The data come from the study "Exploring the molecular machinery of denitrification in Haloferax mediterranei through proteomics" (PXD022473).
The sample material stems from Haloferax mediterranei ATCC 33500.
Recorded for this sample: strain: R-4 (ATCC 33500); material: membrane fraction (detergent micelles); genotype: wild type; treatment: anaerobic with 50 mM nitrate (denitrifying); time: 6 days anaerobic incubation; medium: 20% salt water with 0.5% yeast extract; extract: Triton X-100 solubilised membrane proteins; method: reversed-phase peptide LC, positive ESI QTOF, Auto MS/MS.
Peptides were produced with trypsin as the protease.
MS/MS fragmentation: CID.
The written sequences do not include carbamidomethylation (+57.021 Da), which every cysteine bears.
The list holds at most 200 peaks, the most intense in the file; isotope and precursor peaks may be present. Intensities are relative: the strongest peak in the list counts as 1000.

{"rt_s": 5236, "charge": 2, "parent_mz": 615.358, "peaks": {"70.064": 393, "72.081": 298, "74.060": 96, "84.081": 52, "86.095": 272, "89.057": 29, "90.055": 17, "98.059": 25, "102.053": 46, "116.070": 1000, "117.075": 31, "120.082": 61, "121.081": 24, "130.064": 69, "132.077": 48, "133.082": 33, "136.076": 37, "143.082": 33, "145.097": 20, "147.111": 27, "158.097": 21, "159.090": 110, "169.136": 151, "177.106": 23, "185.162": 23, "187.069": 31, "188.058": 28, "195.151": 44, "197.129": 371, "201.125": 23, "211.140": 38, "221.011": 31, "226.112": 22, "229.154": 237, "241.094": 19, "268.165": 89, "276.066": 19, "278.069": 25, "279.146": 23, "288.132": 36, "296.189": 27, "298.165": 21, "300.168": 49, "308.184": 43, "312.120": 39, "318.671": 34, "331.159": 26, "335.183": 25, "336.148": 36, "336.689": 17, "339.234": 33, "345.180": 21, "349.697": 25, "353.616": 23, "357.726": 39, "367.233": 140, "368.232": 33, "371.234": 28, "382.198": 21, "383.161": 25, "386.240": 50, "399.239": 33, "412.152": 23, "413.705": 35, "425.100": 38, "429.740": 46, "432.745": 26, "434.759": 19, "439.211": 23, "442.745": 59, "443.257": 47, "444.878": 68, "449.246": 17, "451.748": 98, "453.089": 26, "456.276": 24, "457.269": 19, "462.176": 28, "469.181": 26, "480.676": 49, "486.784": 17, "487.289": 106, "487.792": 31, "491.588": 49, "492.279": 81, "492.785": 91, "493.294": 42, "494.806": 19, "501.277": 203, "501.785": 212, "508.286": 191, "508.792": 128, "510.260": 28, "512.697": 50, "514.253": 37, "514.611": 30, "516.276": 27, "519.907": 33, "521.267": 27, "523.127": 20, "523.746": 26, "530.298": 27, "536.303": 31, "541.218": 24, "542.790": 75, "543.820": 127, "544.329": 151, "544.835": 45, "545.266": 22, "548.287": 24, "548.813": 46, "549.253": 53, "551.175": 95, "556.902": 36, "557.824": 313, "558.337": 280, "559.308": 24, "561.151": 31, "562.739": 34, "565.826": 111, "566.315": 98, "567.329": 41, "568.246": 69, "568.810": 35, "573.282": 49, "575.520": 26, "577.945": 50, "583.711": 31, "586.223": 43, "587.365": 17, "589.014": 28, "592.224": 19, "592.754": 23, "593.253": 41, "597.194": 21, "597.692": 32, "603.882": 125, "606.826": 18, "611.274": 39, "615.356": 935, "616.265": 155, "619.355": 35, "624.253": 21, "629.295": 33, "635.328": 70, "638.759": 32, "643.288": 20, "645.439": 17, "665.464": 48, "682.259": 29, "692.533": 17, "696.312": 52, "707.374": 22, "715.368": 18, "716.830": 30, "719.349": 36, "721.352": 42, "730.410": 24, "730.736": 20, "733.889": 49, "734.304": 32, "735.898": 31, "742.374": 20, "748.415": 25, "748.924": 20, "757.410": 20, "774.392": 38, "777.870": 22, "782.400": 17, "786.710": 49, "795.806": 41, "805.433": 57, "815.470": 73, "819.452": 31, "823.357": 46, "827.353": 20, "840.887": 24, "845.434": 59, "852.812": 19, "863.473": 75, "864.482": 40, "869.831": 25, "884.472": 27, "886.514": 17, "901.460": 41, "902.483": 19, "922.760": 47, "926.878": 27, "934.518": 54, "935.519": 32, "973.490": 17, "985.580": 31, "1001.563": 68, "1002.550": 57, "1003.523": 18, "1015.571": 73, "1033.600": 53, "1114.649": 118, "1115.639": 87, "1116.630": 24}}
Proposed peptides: {"VPVAPLHTWLP": 0.99}
Share of listed intensity explained: 49%
Bond coverage: 8 of 10
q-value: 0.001
Protein match: NADH dehydrogenase, subunit M (Ubiquinone) (nuoM, I3R393)
Protein positions: 237-247
Neutral mass: 1228.701 Da
Specificity: one end was not made by the enzyme
Order taken from the database: P5-H7
Ion assignments:
116.07	y1
229.15	y2
516.28	y4
863.47	y7
934.52	y8
1033.60	y9
565.83	y10 2+
197.13	b2
367.23	b4
357.73	b7 2+
815.47	b8
1001.56	b9
501.28	b9 2+
1114.65	b10
557.82	b10 2+
98.06	y1-H2O
635.33	y5-H2O
748.42	y6-H2O
1015.57	y9-H2O
508.29	y9-H2O 2+
399.24	b8-H2O 2+
492.28	b9-H2O 2+
548.81	b10-H2O 2+
169.14	a2
615.36	parent 2+
268.17	int. PVA
300.17	int. WL
70.06	P immonium
72.08	V immonium
74.06	T immonium
86.10	L/I immonium
159.09	W immonium
117.08	y1 13C
368.23	b4 13C
492.79	b9-H2O 2+ 13C
508.79	y9-H2O 2+ 13C
864.48	y7 13C
935.52	y8 13C